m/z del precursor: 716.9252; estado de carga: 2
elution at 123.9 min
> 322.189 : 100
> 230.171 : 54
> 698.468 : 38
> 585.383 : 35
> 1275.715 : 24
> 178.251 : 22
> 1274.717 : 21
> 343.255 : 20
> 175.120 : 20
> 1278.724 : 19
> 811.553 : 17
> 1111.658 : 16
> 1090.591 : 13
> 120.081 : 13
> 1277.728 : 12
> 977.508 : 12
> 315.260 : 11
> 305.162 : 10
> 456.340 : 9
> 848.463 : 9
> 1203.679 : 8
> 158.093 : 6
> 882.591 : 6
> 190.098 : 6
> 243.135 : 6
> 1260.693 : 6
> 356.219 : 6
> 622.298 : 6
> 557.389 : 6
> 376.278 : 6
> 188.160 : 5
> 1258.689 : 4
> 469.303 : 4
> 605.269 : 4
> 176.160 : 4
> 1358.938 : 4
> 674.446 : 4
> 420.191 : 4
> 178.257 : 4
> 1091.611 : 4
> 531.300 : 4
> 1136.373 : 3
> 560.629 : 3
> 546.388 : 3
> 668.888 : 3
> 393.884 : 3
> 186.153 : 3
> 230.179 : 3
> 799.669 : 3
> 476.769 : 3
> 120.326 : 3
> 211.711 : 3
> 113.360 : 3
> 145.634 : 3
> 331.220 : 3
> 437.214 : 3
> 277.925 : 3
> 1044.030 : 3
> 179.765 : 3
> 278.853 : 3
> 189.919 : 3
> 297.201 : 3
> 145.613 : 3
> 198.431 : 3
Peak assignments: 175.120 -> y1 +R, 322.189 -> y2 +F, 437.214 -> y3 +D, 622.298 -> y5 +AN, 848.463 -> y7 +LI, 977.508 -> y8 +E, 1090.591 -> y9 +L, 343.255 -> b1 +[TMT6plex]-L, 456.340 -> b2 +L, 585.383 -> b3 +E, 698.468 -> b4 +L, 811.553 -> b5 +I, 882.591 -> b6 +A, 1111.658 -> b8 +ND, 158.093 -> y1-17, 305.162 -> y2-17, 420.191 -> y3-17, 605.269 -> y5-17, 315.260 -> a1, 557.389 -> a3, 243.135 -> int. LE, 356.219 -> int. LEL, 469.303 -> int. LELI, 120.081 -> imm(F), 230.171 -> whole tag
Candidates, best first:
- [TMT6plex]-LLELIANDFR [almost certain, 99%]
Mods: a TMT 6/10/11-plex tag on the N-terminus | Molecular formula: C63[13C]4H110N15[15N]O18 | Calculated monoisotopic mass: 1431.8289 Da | Mass error: +4.9 ppm | Explained intensity: 66% | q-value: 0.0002 | Order not shown by the fragments: none

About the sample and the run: Organism(s): Desulfitobacterium hafniense DCB-2. Sample details: strain: DCB-2; material: cells; extract: OFF-Gel peptide fraction; fraction: 02. The protein sample was treated with trypsin for digestion. Which instrument and fragmentation? Orbitrap Fusion Lumos and HCD.